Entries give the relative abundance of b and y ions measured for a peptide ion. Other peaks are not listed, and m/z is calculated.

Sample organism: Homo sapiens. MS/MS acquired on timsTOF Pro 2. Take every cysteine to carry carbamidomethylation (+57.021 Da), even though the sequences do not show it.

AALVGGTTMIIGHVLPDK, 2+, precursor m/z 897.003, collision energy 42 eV
256.1656, int 100.0 (b3)
359.1925, int 34.3 (y3)
469.2769, int 27.7 (b6)
472.2766, int 34.3 (y4)
571.3450, int 40.4 (y5)
708.4039, int 20.5 (y6)
765.4254, int 22.9 (y7)
802.4128, int 34.9 (b9)
878.5094, int 11.4 (y8)
991.5935, int 30.7 (y9)
1085.6023, int 19.3 (b12)
1321.7296, int 41.6 (b14)
1324.7294, int 49.4 (y12)
1438.7722, int 29.5 (y14)

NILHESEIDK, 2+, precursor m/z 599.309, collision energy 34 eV
228.1343, int 54.1 (b2)
262.1397, int 70.3 (y2)
341.2183, int 28.8 (b3)
375.2238, int 45.0 (y3)
478.2773, int 50.4 (b4)
504.2664, int 68.5 (y4)
591.2985, int 64.8 (y5)
607.3198, int 37.8 (b5)
694.3519, int 19.8 (b6)
720.3410, int 44.1 (y6)
823.3945, int 78.4 (b7)
857.4000, int 100.0 (y7)
936.4785, int 57.7 (b8)
970.4840, int 40.6 (y8)
1051.5055, int 40.6 (b9)

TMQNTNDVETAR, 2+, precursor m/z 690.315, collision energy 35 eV
347.2037, int 100.0 (y3)
361.1540, int 80.4 (b3)
475.1970, int 45.1 (b4)
476.2463, int 73.5 (y4)
575.3148, int 94.1 (y5)
690.2875, int 78.4 (b6)
690.3417, int 43.1 (y6)
804.3846, int 42.2 (y7)
905.4323, int 35.3 (y8)
1019.4752, int 89.2 (y9)
1147.5338, int 48.0 (y10)

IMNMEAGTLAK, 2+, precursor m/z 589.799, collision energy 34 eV
359.1747, int 100.0 (b3)
489.3031, int 77.8 (y5)
560.3402, int 87.5 (y6)
689.3828, int 68.1 (y7)
820.4233, int 59.7 (y8)
934.4662, int 81.9 (y9)
1065.5067, int 66.7 (y10)

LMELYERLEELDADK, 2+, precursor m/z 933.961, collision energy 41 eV
262.1397, int 20.8 (y2)
333.1768, int 45.5 (y3)
374.1744, int 19.7 (b3)
448.2038, int 18.0 (y4)
561.2878, int 32.6 (y5)
690.3304, int 22.5 (y6)
935.4655, int 100.0 (b7)
1088.5582, int 24.7 (y9)
1306.6348, int 11.2 (b10)
1534.7457, int 5.1 (b12)

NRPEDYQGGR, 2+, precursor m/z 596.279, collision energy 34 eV
232.1404, int 22.0 (y2)
271.1513, int 73.5 (b2)
289.1619, int 22.9 (y3)
417.2205, int 36.3 (y4)
497.2467, int 19.7 (b4)
580.2838, int 74.0 (y5)
612.2736, int 45.8 (b5)
695.3107, int 35.9 (y6)
775.3369, int 37.2 (b6)
824.3533, int 30.1 (y7)
903.3955, int 19.3 (b7)
921.4061, int 100.0 (y8)
960.4170, int 68.2 (b8)
1017.4385, int 22.4 (b9)
1077.5072, int 11.7 (y9)

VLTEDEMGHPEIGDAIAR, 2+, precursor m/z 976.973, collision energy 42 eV
246.1561, int 100.0 (y2)
359.2401, int 23.7 (y3)
430.2773, int 41.9 (y4)
558.2770, int 76.4 (b5)
602.3256, int 9.7 (y6)
687.3196, int 51.6 (b6)
715.4097, int 59.1 (y7)
941.5051, int 88.2 (y9)
1012.4404, int 10.8 (b9)
1078.5640, int 60.2 (y10)
1135.5854, int 38.7 (y11)
1395.6686, int 59.1 (y13)
1408.6414, int 69.9 (b13)

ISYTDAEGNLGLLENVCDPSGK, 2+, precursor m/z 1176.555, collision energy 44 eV
388.2191, int 100.0 (y4)
503.2460, int 41.0 (y5)
651.2985, int 89.7 (b6)
663.2767, int 48.7 (y6)
762.3451, int 93.6 (y7)
780.3410, int 35.9 (b7)
876.3880, int 64.1 (y8)
951.4054, int 80.8 (b9)
1005.4306, int 78.2 (y9)
1064.4895, int 75.6 (b10)
1118.5146, int 53.9 (y10)
1121.5110, int 69.2 (b11)
1234.5950, int 76.9 (b12)
1347.6791, int 52.6 (b13)
1476.7217, int 60.3 (b14)
1689.8330, int 61.5 (b16)

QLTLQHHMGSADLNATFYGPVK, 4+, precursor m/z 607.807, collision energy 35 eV
343.1976, int 65.7 (b3)
343.2340, int 62.6 (y3)
400.2554, int 56.5 (y4)
563.3188, int 34.4 (y5)
567.2797, int 52.5 (b10(2+))
660.3117, int 43.4 (b12(2+))
710.3872, int 100.0 (y6)
720.3619, int 13.1 (y14(2+))
721.3992, int 47.5 (b6)
773.8752, int 68.7 (b14(2+))
811.4349, int 95.0 (y7)
854.4116, int 64.6 (y16(2+))
858.4581, int 20.2 (b7)
882.4720, int 22.2 (y8)
996.5149, int 54.5 (y9)
1043.4941, int 10.1 (b19(2+))

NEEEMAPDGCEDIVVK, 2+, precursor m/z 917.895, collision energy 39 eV
345.2496, int 22.4 (y3)
373.1354, int 31.7 (b3)
502.1780, int 69.8 (b4)
573.3607, int 24.9 (y5)
633.2184, int 55.6 (b5)
702.4033, int 23.9 (y6)
704.2556, int 29.3 (b6)
919.4553, int 100.0 (y8)
1034.4823, int 24.4 (y9)
1131.5350, int 30.2 (y10)
1202.5721, int 15.1 (y11)
1333.6127, int 20.5 (y12)
1462.6553, int 21.5 (y13)
1591.6979, int 29.3 (y14)

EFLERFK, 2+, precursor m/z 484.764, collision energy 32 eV
277.1183, int 82.1 (b2)
294.1812, int 71.4 (y2)
450.2823, int 60.7 (y3)
579.3250, int 59.5 (y4)
692.4090, int 100.0 (y5)
822.4145, int 81.0 (b6)
839.4774, int 40.5 (y6)